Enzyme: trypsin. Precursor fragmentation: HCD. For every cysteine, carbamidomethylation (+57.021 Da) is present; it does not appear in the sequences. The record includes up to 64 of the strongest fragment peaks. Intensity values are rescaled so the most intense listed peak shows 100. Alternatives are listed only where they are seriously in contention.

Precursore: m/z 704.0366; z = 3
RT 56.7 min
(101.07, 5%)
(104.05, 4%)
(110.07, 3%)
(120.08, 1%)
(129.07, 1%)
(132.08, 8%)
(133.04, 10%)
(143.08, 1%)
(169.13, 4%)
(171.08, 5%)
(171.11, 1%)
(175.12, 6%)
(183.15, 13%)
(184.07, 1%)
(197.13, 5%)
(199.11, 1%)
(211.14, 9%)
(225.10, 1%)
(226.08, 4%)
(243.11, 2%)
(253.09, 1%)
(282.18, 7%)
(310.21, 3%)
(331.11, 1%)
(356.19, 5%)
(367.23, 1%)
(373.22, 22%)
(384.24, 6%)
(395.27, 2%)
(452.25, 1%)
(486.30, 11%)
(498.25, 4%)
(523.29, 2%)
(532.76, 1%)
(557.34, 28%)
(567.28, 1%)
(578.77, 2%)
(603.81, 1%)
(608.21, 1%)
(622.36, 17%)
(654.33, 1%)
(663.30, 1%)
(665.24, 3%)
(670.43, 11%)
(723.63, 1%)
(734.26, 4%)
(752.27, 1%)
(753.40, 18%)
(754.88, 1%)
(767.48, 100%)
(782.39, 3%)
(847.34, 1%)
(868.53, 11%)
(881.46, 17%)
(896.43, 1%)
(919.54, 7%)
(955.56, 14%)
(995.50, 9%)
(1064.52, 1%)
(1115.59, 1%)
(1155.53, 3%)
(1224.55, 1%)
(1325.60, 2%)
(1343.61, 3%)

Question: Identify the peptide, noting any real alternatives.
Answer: VPLGPSAMQNCSTPLALPTR (confidence 0.98)

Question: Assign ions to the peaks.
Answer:
m/z 101.07: immonium Q
m/z 104.05: immonium M
m/z 133.04: immonium C(cam)
m/z 169.13: a2
m/z 171.11: int. LG
m/z 175.12: y1
m/z 183.15: int. PL-CO
m/z 197.13: b2
m/z 199.11: int. TP
m/z 211.14: int. PL
m/z 243.11: int. QN
m/z 282.18: int. PLA
m/z 310.21: b3
m/z 356.19: y3-NH3
m/z 367.23: b4
m/z 373.22: y3
m/z 384.24: y7++
m/z 395.27: int. PLAL
m/z 452.25: int. PLGPS
m/z 486.30: y4
m/z 523.29: int. PLGPSA
m/z 557.34: y5
m/z 622.36: b7
m/z 670.43: y6
m/z 753.40: b8
m/z 767.48: y7
m/z 868.53: y8
m/z 881.46: b9
m/z 955.56: y9
m/z 995.50: b10
m/z 1115.59: y10
m/z 1155.53: b11
m/z 1224.55: b12-H2O
m/z 1325.60: b13-H2O
m/z 1343.61: b13

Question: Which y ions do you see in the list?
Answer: y1, y3, y4, y5, y6, y7, y8, y9 and y10.